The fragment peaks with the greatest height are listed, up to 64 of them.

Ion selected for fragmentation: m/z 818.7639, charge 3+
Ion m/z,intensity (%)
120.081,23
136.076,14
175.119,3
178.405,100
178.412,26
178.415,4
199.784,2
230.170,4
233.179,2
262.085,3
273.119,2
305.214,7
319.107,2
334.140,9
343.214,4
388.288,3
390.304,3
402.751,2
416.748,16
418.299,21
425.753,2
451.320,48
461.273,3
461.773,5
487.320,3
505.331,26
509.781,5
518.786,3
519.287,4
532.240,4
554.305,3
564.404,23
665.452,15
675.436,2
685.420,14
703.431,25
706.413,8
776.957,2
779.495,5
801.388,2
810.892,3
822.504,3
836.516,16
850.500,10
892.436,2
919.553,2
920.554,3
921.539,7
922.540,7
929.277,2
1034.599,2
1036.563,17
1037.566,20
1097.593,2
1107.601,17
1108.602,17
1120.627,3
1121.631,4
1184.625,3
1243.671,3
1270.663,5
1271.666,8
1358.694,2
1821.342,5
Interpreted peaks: immonium F 120.081 | immonium Y 136.076 | internal NM[Oxidation] 262.085 | internal GNT 273.119 | whole tag 305.214 | internal NM[Oxidation]G 319.107 | internal FAD 334.140 | a1+ 390.304 | b1+ 418.299 | y1+ 451.320 | b2-H2O+ 487.320 | b2+ 505.331 | internal PTFAD 532.240 | y2+ 564.404 | y3+ 665.452 | a4+ 675.436 | b4-H2O+ 685.420 | b4+ 703.431 | y4+ 779.495 | a5+ 822.504 | y5+ 836.516 | b5+ 850.500 | y6-CH4SO+ 919.553 | b6+ 921.539 | b6+ 13C 922.540 | b7+ 1036.563 | b7+ 13C 1037.566 | y7+ 1097.593 | b8+ 1107.601 | b8+ 13C 1108.602 | y8-CH4SO+ 1120.627 | y8+ 1184.625 | b9+ 1270.663
Match: [TMTpro]-ISPTFADAYSNM[Oxidation]GNTLK[TMTpro]
Chance of being right: 0.99
Mods: a TMTpro tag on the N-terminus, oxidation on M12 and a TMTpro tag on K17
Formula: C96[13C]14H174N22[15N]4O34S
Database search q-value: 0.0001
Source protein: UDP-N-acetylglucosamine--peptide N-acetylglucosaminyltransferase 110 kDa subunit (OGT, O15294)
Location: 390-406
Order not fixed by the main ion series: P3-T4, N11-M12

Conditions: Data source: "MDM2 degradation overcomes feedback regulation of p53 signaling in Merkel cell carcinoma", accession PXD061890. Species sampled: Homo sapiens. Proteins were proteolysed with trypsin. Spectra from Orbitrap Fusion Lumos, fragmentation method HCD.